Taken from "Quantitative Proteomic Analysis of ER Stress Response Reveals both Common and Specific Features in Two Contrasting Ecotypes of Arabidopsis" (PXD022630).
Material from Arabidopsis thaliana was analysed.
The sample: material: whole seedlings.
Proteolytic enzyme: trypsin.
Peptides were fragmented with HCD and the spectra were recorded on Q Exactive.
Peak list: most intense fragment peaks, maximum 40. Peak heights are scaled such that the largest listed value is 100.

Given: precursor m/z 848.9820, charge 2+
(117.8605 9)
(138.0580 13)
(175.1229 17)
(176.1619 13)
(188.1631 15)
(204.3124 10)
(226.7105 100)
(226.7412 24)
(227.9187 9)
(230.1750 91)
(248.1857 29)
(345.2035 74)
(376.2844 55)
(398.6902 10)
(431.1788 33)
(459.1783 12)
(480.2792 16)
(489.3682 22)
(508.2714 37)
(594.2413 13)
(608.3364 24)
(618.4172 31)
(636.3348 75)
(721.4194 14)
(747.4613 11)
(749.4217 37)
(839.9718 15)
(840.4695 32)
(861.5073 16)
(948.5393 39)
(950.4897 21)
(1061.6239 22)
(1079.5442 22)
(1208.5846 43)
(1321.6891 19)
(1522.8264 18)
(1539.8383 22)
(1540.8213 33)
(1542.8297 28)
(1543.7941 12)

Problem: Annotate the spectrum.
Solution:
m/z 376.2844: y1
m/z 489.3682: y2
m/z 618.4172: y3
m/z 747.4613: y4
m/z 861.5073: y5
m/z 948.5393: y6
m/z 1061.6239: y7
m/z 345.2035: b1
m/z 508.2714: b2
m/z 636.3348: b3
m/z 749.4217: b4
m/z 950.4897: b6
m/z 1079.5442: b7
m/z 1208.5846: b8
m/z 1321.6891: b9
m/z 480.2792: a2
m/z 608.3364: a3
m/z 721.4194: a4
m/z 839.9718: p-H2O++
m/z 840.4695: p-NH3++
m/z 230.1750: whole tag

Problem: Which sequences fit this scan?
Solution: [TMT6plex]-DYQLSNEEIK[TMT6plex] [very strong]

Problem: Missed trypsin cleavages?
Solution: No.

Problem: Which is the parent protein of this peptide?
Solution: Conserved oligomeric Golgi complex subunit 6 (COG6, Q6NMI3), residues 134 to 143; it is shared, with other genes numbering 2.

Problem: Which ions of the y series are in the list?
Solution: y1, y2, y3, y4, y5, y6 and y7.